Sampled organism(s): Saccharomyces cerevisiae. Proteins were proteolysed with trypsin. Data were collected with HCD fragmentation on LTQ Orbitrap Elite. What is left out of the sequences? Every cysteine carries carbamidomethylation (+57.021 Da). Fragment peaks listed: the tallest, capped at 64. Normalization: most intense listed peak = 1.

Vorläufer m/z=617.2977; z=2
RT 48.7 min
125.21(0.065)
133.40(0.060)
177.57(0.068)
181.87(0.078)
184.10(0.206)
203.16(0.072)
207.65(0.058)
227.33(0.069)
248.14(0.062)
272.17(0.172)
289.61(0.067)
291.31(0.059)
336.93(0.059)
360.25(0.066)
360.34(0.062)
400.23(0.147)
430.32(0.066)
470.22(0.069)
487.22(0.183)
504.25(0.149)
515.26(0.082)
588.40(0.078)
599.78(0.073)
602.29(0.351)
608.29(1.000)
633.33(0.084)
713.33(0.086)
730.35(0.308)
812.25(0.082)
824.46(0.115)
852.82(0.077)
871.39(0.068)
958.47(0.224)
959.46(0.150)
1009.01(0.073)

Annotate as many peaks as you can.
272.17 → y2 +PR
400.23 → y3 +Q
515.26 → y4 +D
602.29 → y5 +S
730.35 → y6 +Q
958.47 → y7 +K[Succinyl]
504.25 → b3 +QFK[Succinyl]
713.33 → y6-NH3
487.22 → b3-NH3
248.14 → a2
608.29 → precursor-H2O++

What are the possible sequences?
QFK[Succinyl]QSDQPR
Certainty: 0.99

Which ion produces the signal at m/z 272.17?
The ion observed at m/z 272.17 is y2. It represents the last 2 residues (PR), charge 1+.

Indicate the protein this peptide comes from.
Peroxiredoxin PRX1, mitochondrial (PRX1, P34227), residues 40 to 48.

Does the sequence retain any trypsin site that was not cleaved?
It has none.